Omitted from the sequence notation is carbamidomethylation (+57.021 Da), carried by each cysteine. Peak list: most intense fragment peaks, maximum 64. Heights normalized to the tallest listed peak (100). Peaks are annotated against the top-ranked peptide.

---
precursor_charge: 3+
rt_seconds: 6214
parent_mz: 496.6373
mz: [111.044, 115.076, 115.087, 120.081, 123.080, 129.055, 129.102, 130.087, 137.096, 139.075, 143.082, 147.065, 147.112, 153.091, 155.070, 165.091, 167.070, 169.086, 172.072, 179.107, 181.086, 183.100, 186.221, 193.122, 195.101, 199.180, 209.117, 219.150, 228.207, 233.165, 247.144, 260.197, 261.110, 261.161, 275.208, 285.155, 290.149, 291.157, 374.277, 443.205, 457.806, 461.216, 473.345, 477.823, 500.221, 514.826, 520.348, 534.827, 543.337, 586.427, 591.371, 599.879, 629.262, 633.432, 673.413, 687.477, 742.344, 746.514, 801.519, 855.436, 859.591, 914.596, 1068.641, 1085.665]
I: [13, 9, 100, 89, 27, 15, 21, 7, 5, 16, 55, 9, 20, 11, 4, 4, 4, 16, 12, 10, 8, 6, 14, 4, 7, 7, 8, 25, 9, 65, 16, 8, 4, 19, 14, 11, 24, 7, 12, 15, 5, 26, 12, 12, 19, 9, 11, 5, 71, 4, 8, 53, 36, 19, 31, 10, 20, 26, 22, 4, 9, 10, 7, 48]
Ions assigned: {"147.112": "y1", "275.208": "y2", "374.277": "y3", "473.345": "y4", "586.427": "y5", "687.477": "y6", "801.519": "y7", "914.596": "y8", "457.806": "y8²⁺", "514.826": "y9²⁺", "1085.665": "y10", "543.337": "y10²⁺", "599.879": "y11²⁺", "673.413": "y12²⁺", "143.082": "b1", "290.149": "b2", "129.102": "y1-H2O", "130.087": "y1-NH3", "1068.641": "y10-NH3", "534.827": "y10-NH3²⁺", "591.371": "y11-NH3²⁺", "115.087": "a1", "172.072": "internal GN", "233.165": "internal FI-CO", "261.161": "internal FI", "285.155": "internal IGN", "120.081": "imm. F"}
Likeliest peptide: (+43.01)-VFIGNLNTLVVKK
Chance of being right: 99%
Close rivals: none
Mods: carbamylation on the N-terminus | Molecular formula: C69H118N18O18 | Monoisotopic mass: 1486.8871 Da | Precursor mass error: +2.0 ppm | Precursor neutral mass: 1486.890 Da
Probably mixed in: RDNNELLLFILK (3+, m/z 496.62): y2 260.197, b4 500.221, y4 520.348, b5 629.262, y5 633.432, b6 742.344, y6 746.514, b7 855.436

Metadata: The sample under study is from Homo sapiens. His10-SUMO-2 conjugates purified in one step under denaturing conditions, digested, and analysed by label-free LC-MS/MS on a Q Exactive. Experimental condition: strain: U2OS; treatment: hydroxyurea; time: 24 h; extract: His10-SUMO-2 conjugate purification (denaturing). Digestion was done with trypsin. The spectra were recorded with HCD fragmentation.